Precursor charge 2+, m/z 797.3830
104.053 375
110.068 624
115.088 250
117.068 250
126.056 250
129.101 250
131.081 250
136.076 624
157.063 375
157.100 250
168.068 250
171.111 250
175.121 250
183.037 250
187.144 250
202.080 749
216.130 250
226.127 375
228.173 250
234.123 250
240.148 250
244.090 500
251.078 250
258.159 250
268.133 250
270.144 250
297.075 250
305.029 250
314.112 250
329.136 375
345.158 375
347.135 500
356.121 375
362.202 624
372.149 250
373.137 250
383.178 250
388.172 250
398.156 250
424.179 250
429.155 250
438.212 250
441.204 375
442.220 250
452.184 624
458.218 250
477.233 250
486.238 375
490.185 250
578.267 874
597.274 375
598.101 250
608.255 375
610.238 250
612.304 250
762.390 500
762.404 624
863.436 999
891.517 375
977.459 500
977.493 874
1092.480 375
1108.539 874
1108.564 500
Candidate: SNNGLMNTLATDGASK (confidence 99%)
Chemical formula: C63H108N20O26S
Monoisotopic mass: 1592.7464 Da
Mass error: +3.1 ppm
Explained intensity: 32%
Cleavages seen: 8 of 15
Peak annotations: 104.053 = imm. M, 129.101 = y1-H2O+, 202.080 = b2+, 216.130 = y2-H2O+, 356.121 = b4-NH3+, 362.202 = y4+, 477.233 = y5+, 486.238 = b5+, 578.267 = y6+, 762.404 = y8+, 863.436 = y9+, 977.493 = y10+, 1108.539 = y11+

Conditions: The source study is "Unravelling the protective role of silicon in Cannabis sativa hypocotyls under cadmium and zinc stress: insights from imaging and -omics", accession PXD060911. In terms of species, the sample is from Cannabis sativa. The protease used was trypsin. The instrument in this experiment was TripleTOF 6600; ions were fragmented by CID.